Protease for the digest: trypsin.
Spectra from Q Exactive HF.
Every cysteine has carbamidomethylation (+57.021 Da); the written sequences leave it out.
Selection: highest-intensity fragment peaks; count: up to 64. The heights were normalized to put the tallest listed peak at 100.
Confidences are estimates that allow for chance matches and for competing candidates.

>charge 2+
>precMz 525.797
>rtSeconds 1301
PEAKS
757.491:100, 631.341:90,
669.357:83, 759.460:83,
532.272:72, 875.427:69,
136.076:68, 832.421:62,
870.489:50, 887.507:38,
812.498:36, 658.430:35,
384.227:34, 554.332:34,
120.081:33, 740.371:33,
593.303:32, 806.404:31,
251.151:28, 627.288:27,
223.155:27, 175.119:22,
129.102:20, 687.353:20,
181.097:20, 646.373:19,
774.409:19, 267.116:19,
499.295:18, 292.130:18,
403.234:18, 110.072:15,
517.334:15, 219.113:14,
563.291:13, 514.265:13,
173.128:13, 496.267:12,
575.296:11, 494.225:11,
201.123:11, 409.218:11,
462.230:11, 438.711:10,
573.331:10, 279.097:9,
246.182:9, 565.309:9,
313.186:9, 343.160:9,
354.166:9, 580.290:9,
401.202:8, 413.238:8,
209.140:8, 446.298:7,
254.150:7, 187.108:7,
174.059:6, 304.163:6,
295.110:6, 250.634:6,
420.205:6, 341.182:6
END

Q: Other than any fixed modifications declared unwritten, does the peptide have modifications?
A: No, none to report.

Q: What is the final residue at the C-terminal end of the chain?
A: Lysine, written K.

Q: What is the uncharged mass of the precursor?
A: It comes to 1049.579 Da, via (m/z − 1.00728) × 2.

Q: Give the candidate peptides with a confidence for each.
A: YQLEASIVK (secure, 99%)

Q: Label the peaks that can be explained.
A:
246.182 → y2
446.298 → y4
517.334 → y5
646.373 → y6
759.460 → y7
887.507 → y8
292.130 → b2
129.102 → y1-18
870.489 → y8-17
136.076 → Imm-Y

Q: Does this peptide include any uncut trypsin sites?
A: Count: 0.